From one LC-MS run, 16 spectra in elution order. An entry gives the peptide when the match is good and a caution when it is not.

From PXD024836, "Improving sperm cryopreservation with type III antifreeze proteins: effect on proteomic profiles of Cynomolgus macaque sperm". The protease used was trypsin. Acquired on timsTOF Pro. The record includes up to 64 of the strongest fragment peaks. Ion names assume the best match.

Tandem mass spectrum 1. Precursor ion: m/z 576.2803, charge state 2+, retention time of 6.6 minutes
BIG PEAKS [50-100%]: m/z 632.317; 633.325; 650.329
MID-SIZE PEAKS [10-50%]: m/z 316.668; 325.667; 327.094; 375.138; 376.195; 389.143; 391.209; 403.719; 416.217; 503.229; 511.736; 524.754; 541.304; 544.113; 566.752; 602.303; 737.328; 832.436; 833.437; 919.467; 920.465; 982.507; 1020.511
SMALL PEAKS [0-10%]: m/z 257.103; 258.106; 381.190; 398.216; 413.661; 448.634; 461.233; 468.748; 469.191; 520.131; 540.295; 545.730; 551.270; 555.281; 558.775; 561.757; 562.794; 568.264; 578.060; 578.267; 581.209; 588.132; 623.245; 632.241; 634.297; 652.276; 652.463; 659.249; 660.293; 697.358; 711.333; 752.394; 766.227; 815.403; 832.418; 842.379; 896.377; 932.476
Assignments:
416.22	y4
650.33	y6 +PH
325.67	y6^2
832.44	y8 +S[Dehydrated]L
919.47	y9 +S
1020.51	y10 +T
389.14	b4
398.22	y4-H2O
632.32	y6-H2O
316.67	y6-H2O^2
815.40	y8-NH3
258.11	internal TSS[Dehydrated]
833.44	y8 iso1
920.47	y9 iso1
Candidate sequences:
  MTSS[Dehydrated]LPHSPGR (70%)
  MTSSLPHS[Dehydrated]PGR (10%)
The peaks do not settle the modification site.

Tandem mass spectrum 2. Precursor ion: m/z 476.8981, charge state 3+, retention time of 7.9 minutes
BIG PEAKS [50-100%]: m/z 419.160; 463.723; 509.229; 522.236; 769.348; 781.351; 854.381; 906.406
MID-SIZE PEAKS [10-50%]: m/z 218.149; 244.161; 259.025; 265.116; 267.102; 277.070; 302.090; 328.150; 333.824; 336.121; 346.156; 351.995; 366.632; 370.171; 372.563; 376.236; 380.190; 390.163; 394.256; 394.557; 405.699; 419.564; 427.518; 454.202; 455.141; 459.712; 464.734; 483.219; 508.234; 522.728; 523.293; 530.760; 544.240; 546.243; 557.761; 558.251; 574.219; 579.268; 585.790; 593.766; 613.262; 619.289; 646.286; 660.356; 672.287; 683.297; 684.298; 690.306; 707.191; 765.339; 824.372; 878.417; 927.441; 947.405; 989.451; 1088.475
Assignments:
244.16	y2 +PK
523.29	y5 +HAA
660.36	y6 +H
390.16	b3 +PYE
769.35	b6 +LHE
906.41	b7 +H
522.24	b8^2 +H
557.76	b9^2 +A
878.42	a7
Candidate sequences:
  PYELHEHHAAPK (98%)

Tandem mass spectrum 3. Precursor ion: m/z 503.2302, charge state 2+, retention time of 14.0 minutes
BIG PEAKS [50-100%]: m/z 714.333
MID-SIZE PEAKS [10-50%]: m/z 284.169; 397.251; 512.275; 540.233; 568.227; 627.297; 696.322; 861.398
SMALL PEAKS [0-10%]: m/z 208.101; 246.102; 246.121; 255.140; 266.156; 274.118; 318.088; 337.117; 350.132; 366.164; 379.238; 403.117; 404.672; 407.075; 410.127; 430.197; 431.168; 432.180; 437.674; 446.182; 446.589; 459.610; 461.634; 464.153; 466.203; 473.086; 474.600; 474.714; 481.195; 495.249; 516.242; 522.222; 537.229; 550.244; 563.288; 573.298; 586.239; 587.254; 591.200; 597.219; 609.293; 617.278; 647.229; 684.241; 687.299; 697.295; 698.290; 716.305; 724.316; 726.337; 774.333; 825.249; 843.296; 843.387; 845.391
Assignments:
284.17	y2 +HK
397.25	y3 +L
512.28	y4 +D
627.30	y5 +D
714.33	y6 +S
861.40	y7 +F
474.71	y8^2 +S
266.16	y2-H2O
379.24	y3-H2O
495.25	y4-NH3
609.29	y5-H2O
696.32	y6-H2O
843.39	y7-H2O
466.20	y8-NH3^2
274.12	b3-H2O
591.20	b6-H2O
318.09	internal SDD
350.13	internal FSD
481.20	internal DDLH
Candidate sequences:
  GSFSDDLHK (99%)

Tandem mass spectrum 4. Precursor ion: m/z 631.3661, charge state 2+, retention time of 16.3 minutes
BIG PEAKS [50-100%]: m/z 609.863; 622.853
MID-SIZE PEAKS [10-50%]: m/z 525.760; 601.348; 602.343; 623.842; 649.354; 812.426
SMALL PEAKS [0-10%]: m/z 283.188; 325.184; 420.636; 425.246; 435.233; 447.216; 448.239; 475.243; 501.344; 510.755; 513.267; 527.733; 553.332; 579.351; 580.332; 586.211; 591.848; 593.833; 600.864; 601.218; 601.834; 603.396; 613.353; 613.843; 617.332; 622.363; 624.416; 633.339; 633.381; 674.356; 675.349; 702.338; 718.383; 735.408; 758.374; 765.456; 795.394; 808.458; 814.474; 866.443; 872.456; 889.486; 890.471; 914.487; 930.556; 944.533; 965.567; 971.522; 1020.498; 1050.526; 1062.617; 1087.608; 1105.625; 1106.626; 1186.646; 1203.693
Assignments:
808.46	y6
1105.63	y9 +PSL
617.33	b5
718.38	b6 +T
889.49	b7 +K[Carbamyl]
1087.61	b9 +VV
872.46	b7-NH3
971.52	b8-NH3
622.36	precursor-H2O^2
622.85	precursor-NH3^2
Candidate sequences:
  RPSLYTK[Carbamyl]VVR (75%)

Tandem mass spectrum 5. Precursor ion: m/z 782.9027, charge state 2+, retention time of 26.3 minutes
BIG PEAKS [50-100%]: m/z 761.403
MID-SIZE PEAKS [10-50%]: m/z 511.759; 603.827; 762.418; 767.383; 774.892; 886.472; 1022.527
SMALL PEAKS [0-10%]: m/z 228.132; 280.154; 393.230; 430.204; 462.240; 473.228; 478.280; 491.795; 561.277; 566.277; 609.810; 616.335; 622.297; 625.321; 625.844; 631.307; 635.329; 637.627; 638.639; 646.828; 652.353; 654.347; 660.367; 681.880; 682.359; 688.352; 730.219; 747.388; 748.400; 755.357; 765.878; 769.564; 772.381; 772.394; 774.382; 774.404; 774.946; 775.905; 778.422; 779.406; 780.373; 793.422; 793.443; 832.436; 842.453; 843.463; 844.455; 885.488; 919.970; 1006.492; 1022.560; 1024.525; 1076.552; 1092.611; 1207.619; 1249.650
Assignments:
473.23	y4
772.39	y6 +QK[Carbamyl]
885.49	y7 +I
1022.53	y8 +H
1249.65	y10 +NL
625.32	y10^2
681.88	y11^2 +I
747.39	y12^2 +M
430.20	b4
793.44	b7 +LHI
1092.61	b9 +QK[Carbamyl]
1207.62	b10 +D
755.36	y6-NH3
616.34	y10-H2O^2
774.40	precursor-NH3^2
Candidate sequences:
  AMINLHIQK[Carbamyl]DNPK (85%)

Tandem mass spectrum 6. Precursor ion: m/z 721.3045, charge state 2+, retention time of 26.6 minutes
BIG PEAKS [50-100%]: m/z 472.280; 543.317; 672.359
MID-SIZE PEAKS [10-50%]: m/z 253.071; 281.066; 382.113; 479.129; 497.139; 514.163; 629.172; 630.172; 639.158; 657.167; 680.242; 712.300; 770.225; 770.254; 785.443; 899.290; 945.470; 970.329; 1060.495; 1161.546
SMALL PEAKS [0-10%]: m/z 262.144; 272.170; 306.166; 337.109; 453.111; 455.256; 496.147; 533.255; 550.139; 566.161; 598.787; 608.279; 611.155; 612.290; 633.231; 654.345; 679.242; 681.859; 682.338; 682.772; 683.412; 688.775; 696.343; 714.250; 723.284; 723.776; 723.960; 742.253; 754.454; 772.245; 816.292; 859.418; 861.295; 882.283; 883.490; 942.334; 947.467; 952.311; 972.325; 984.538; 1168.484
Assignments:
262.14	y2 +SR
472.28	y4 +PL
543.32	y5 +A
672.36	y6 +E
785.44	y7 +L
945.47	y8 +C[Carbamidomethyl]
1060.50	y9 +D
1161.55	y10 +T
281.07	b2 +C[Pyro-carbamidomethyl]H
382.11	b3 +T
497.14	b4 +D
657.17	b5 +C[Carbamidomethyl]
770.25	b6 +L
899.29	b7 +E
970.33	b8 +A
455.26	y4-NH3
654.35	y6-H2O
479.13	b4-H2O
639.16	b5-H2O
952.31	b8-H2O
253.07	a2
629.17	a5
742.25	a6
942.33	a8
712.30	precursor-H2O^2
514.16	internal HTDC[Carbamidomethyl]
Candidate sequences:
  C[Pyro-carbamidomethyl]HTDC[Carbamidomethyl]LEAPLSR (75%)

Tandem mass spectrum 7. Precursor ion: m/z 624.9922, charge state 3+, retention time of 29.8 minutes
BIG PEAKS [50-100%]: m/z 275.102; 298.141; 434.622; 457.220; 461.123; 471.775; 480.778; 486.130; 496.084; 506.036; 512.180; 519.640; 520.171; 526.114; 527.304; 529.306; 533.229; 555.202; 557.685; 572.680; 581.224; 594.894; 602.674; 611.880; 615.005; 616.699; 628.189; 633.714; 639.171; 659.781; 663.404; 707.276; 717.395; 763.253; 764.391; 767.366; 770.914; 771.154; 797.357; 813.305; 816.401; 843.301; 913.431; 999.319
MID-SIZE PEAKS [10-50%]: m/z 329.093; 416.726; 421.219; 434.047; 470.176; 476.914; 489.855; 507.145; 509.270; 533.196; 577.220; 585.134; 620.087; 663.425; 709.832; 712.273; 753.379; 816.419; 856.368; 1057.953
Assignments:
663.43	y6
480.78	y9^2 +PAE
509.27	b5
913.43	b8 +QEF
471.78	y9-H2O^2
Candidate sequences:
  PSPVQQEFPAEPPKPPK (25%)

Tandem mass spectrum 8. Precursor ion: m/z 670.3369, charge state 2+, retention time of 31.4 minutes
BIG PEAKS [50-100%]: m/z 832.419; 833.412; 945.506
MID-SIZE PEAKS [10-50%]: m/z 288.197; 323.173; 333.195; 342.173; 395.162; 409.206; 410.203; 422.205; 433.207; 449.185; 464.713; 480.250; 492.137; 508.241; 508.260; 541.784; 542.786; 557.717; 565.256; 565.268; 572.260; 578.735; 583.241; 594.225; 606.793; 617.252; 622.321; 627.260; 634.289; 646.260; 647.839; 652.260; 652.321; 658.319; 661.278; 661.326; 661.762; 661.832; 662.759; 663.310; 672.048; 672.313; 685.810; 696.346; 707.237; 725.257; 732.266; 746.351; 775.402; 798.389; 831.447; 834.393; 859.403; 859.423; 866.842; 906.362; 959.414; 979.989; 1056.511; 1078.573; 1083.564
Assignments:
775.40	y6
832.42	y7 +G
945.51	y8 +L
541.78	y9^2 +H
395.16	b3 +EQH
508.24	b4 +L
565.27	b5 +G
480.25	a4
661.33	precursor-H2O^2
Candidate sequences:
  EQHLGPQFVER (75%)

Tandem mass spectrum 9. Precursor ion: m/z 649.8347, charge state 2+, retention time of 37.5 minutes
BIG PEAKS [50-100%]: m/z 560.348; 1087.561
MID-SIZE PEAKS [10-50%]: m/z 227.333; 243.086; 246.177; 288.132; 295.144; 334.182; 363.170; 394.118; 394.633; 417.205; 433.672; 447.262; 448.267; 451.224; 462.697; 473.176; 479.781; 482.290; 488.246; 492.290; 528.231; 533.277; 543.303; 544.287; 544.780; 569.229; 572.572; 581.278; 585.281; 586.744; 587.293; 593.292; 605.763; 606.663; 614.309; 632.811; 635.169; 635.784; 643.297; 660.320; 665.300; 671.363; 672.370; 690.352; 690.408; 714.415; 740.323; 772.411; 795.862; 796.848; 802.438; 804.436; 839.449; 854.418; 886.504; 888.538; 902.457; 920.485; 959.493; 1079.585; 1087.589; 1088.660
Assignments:
671.36	y6
772.41	y7 +T
1087.56	y10 +PAF
544.29	y10^2
902.46	y8-NH3
363.17	b4-NH3
Candidate sequences:
  PNPAFTPEINAK (80%)

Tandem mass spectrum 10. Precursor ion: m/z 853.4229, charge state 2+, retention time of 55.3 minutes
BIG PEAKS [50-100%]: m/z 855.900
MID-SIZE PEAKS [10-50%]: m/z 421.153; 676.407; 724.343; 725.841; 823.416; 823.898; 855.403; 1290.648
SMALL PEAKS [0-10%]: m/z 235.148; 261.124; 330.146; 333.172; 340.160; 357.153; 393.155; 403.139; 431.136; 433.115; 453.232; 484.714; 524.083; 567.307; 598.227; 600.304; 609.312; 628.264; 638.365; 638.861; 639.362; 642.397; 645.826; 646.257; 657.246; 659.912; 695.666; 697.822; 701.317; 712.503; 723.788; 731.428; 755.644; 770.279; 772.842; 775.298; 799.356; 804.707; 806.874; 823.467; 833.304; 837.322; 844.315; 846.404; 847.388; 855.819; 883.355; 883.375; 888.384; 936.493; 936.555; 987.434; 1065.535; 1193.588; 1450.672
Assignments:
676.41	y6
823.47	y7 +F
936.56	y8 +L
638.37	y12^2
431.14	b4
770.28	b8
883.38	b9 +L
403.14	a4
Candidate sequences:
  ADEDPGANLFPPPLPR (55%)

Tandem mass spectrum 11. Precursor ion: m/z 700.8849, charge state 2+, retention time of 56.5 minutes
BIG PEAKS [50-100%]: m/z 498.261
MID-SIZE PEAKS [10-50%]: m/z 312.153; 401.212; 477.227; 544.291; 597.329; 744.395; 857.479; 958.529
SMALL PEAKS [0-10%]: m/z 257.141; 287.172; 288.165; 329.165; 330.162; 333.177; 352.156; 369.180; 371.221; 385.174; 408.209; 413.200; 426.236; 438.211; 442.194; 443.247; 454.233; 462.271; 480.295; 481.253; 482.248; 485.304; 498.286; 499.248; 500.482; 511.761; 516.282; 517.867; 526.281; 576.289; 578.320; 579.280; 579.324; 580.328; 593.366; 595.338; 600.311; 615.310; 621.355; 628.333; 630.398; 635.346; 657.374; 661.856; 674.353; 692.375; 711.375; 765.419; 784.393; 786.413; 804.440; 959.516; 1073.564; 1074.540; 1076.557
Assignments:
287.17	y3 +T[Dehydrated]GK
401.21	y4 +N
498.26	y5 +P
597.33	y6 +V
744.40	y7 +F
857.48	y8 +I
958.53	y9 +T
1073.56	y10 +D
443.25	b4
544.29	b5 +T
657.37	b6 +I
804.44	b7 +F
579.32	y6-H2O
635.35	y12-H2O^2
526.28	b5-H2O
692.38	precursor-NH3^2
312.15	internal TLD-H2O
330.16	internal TLD
352.16	internal PNT[Dehydrated]G
477.23	internal DTIF
Candidate sequences:
  LTLDTIFVPNT[Dehydrated]GK (85%)

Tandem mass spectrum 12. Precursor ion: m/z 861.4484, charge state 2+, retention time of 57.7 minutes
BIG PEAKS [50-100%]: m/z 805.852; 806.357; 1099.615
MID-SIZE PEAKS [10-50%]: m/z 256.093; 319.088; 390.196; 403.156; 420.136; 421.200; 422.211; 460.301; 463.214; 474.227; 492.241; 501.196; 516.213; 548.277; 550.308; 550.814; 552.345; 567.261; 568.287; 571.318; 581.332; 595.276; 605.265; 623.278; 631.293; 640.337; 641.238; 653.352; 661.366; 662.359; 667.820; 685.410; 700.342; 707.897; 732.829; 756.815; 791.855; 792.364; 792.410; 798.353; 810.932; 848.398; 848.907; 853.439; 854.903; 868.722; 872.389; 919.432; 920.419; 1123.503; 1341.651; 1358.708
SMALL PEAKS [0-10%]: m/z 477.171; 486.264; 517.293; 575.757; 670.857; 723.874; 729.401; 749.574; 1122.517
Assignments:
548.28	y4
661.37	y5 +I
1099.62	y9
550.31	y9^2
1358.71	y12 +GAM
729.40	y13^2 +V
810.93	y14^2 +Y
421.20	b4
492.24	b5 +A
623.28	b6 +M
474.23	b5-H2O
605.27	b6-H2O
552.35	internal PGK[Carbamyl]II
550.81	y9^2 iso1
Candidate sequences:
  TYVGAMPGK[Carbamyl]IIQC[Carbamidomethyl]LK (85%)

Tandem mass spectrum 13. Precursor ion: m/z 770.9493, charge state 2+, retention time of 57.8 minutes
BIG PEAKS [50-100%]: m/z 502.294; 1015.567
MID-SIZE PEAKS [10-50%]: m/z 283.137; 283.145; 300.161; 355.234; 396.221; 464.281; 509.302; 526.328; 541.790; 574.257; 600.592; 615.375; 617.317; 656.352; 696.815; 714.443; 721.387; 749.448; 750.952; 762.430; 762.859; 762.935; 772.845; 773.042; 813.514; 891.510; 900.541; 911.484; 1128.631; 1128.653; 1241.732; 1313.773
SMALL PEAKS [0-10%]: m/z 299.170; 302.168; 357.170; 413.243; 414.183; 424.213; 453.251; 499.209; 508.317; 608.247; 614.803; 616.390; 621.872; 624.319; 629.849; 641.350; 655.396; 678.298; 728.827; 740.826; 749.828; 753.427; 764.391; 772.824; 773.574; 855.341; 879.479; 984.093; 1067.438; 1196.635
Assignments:
502.29	y5
615.38	y6 +I
714.44	y7 +V
813.51	y8 +V
900.54	y9 +S
1015.57	y10 +D
1128.65	y11 +L
1241.73	y12 +L
300.16	b3 +K[Carbamyl]GA
413.24	b4 +L
526.33	b5 +L
641.35	b6 +D
283.14	b3-NH3
396.22	b4-NH3
508.32	b5-H2O
509.30	b5-NH3
762.43	precursor-NH3^2
762.94	precursor-NH3^2 iso1
Candidate sequences:
  K[Carbamyl]GALLDSVVILGGQK (75%)
  [Carbamyl]-KGALLDSVVILGGQK (15%)
The peaks do not settle the modification site.

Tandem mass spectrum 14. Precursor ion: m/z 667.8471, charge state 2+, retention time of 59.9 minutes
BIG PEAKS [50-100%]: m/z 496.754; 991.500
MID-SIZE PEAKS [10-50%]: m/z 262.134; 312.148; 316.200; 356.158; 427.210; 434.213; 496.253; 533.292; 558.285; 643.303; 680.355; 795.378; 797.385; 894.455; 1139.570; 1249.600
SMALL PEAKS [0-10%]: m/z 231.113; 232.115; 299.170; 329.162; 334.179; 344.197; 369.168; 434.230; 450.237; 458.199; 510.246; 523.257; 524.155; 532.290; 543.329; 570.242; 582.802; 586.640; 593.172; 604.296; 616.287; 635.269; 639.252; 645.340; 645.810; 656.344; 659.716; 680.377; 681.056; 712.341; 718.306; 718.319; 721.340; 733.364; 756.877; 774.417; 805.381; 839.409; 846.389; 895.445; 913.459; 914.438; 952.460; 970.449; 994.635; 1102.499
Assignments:
262.13	y2 +DK
434.23	y4 +TA
533.29	y5 +V
680.36	y6 +F
795.38	y7 +D
894.46	y8 +V
991.50	y9 +P
496.25	y9^2
344.20	b3 +IT[Dehydrated]F
316.20	a3
Candidate sequences:
  IT[Dehydrated]FPVDFVTADK (85%)

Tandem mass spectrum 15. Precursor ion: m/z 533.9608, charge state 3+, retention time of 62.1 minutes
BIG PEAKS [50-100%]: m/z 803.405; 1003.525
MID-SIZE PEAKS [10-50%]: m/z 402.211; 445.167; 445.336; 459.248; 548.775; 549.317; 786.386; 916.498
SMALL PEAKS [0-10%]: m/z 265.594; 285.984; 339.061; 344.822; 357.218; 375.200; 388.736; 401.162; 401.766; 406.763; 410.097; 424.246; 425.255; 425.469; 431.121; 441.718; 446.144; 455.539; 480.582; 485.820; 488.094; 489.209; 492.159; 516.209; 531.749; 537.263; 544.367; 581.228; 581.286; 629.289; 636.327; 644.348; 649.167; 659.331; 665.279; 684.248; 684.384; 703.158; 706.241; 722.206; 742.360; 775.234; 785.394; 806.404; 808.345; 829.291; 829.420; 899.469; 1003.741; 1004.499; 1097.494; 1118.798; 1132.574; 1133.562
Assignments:
549.32	y4
803.41	y7 +GT[Dehydrated]N
402.21	y7^2
916.50	y8 +I
1003.53	y9 +S
684.38	b6
785.39	y7-H2O
786.39	y7-NH3
899.47	y8-NH3
375.20	internal NFL
Candidate sequences:
  LLELQSIGT[Dehydrated]NNFLR (40%)

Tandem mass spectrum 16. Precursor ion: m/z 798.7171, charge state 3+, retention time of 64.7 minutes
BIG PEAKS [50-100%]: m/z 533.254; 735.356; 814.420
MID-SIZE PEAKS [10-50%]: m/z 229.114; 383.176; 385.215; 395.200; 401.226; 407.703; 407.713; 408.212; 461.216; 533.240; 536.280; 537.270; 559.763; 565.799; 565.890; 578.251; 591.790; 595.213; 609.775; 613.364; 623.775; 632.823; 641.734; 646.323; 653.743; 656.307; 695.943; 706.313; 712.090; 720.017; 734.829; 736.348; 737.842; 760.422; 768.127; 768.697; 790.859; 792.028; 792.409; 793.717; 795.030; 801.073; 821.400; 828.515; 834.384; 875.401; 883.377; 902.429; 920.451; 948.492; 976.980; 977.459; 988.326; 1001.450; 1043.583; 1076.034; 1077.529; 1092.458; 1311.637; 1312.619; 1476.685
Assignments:
533.25	y4
646.32	y5 +L
814.42	y7 +PA
407.71	y7^2
1311.64	y12
656.31	y12^2
737.84	y13^2 +Y
536.28	b5
920.45	b8 +PWT
790.86	b14^2
977.46	y17-H2O^2
902.43	b8-H2O
Candidate sequences:
  HLGDIPWTYAEDT[Dehydrated]VPALTPC[Carbamidomethyl]R (15%)
  HLGDIPWTYAED[Dehydrated]TVPALTPC[Carbamidomethyl]R (10%)
  HLGDIPWTYAE[Dehydrated]DTVPALTPC[Carbamidomethyl]R (10%)
The peaks do not settle the modification site.